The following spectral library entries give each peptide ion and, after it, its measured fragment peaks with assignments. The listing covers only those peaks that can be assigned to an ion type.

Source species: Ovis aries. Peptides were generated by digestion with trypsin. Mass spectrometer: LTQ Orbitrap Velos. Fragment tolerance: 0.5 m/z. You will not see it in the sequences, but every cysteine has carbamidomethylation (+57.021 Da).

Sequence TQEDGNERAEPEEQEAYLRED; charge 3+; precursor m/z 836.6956
419.3[49][y3] 420.2[18][y3 13C] 532.3[10][y4] 689.9[16][y11^2] 695.5[31][y5]
696.6[18][y5 13C] 743.3[8][b13^2] 766.5[93][y6] 767.6[8][y6 13C] 868.0[19][y14^2]
895.4[13][y7] 1023.6[10][y8] 1112.6[18][b10-H2O] 1114.8[14][b19-H2O^2] 1123.6[11][b19^2]
1130.6[53][b10] 1140.5[100][y19^2] 1378.9[41][y11]
Chance of being right: 0.99